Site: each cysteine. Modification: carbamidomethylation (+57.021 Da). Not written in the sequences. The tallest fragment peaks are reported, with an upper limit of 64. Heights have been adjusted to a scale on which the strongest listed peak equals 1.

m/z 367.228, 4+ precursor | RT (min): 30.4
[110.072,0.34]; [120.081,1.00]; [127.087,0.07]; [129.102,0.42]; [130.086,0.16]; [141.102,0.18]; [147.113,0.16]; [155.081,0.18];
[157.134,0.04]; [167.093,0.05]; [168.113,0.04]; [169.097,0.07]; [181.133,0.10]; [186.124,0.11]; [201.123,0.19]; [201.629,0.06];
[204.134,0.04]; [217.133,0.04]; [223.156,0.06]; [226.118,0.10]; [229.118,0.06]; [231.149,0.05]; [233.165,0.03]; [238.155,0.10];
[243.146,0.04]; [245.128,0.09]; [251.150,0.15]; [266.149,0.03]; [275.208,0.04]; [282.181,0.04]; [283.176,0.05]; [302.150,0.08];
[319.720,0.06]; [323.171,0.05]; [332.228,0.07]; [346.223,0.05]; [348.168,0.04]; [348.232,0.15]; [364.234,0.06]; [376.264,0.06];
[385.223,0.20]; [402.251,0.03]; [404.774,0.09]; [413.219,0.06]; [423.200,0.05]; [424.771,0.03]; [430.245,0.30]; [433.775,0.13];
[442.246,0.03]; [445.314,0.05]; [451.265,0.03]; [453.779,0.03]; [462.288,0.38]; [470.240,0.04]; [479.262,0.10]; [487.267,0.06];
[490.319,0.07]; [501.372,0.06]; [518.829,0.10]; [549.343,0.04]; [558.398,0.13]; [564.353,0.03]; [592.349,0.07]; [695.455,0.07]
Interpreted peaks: no ion series assigned
Rank 1: none found

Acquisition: The sample: method: data-dependent acquisition. Peptides were produced with trypsin as the protease. Method used for fragmentation: HCD.